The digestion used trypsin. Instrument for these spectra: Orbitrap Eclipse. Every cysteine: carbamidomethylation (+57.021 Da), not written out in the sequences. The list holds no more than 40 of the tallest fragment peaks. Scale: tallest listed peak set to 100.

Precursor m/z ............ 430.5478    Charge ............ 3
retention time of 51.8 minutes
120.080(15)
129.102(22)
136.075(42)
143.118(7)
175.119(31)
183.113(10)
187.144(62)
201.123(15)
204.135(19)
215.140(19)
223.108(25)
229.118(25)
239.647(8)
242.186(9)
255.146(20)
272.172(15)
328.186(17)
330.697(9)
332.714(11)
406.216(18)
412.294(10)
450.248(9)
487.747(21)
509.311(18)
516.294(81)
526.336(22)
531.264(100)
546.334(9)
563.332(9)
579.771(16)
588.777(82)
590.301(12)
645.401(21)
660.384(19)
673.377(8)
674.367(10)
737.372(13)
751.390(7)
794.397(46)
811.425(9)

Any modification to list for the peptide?
No, nothing to report.

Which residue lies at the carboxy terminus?
Arginine [R].

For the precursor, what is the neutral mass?
Subtract 1.00728 from the m/z and multiply the result by 3: 1288.622 Da.

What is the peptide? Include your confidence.
1. IDSYGFEFRR	99%

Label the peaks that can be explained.
120.080 is imm. F, 136.075 is imm. Y, 175.119 is y1, 201.123 is a2, 229.118 is b2, 239.647 is y3^2, 406.216 is y6^2, 487.747 is y7^2, 531.264 is y8^2, 579.771 is y9-18^2, 588.777 is y9^2, 590.301 is y4-17, 737.372 is y5-17, 794.397 is y6-17, 811.425 is y6